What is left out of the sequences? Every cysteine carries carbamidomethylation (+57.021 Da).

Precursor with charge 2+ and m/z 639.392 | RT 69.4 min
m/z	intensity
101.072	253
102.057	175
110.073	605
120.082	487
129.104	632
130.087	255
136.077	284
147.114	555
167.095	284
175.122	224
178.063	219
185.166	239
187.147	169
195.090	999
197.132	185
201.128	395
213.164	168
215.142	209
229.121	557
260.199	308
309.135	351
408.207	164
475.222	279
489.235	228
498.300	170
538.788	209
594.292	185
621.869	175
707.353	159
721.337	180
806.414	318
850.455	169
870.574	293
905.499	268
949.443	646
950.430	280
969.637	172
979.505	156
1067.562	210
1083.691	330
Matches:
  GHNVADLVVILK	0.99
Molecular formula: C58H100N16O16 | Theoretical neutral mass: 1276.7503 Da | Matched intensity: 55% | Protein: Interleukin enhancer-binding factor 2 (ILF2, Q12905) | Protein positions: 116-127 | Protein's organism: Homo sapiens | Precursor neutral mass: 1276.769 Da | Termini: one end was not made by the enzyme
Annotation: 110.073 imm. H, 129.104 y1-18, 130.087 y1-17, 147.114 y1, 167.095 a2, 185.166 internal LV-28, 195.090 b2, 213.164 internal LV, 229.121 internal DL, 260.199 y2, 309.135 b3, 408.207 b4, 707.353 b7, 806.414 b8, 870.574 y8, 905.499 b9, 969.637 y9, 1083.691 y10

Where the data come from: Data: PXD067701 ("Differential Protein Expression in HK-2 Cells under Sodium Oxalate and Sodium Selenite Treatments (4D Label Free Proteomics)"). Sample source (organism): Homo sapiens. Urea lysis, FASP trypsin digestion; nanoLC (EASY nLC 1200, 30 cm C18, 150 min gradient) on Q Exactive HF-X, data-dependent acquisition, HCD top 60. Sample conditions: strain: HK-2; material: cells. Digestion: trypsin. For these spectra the fragmentation method was HCD.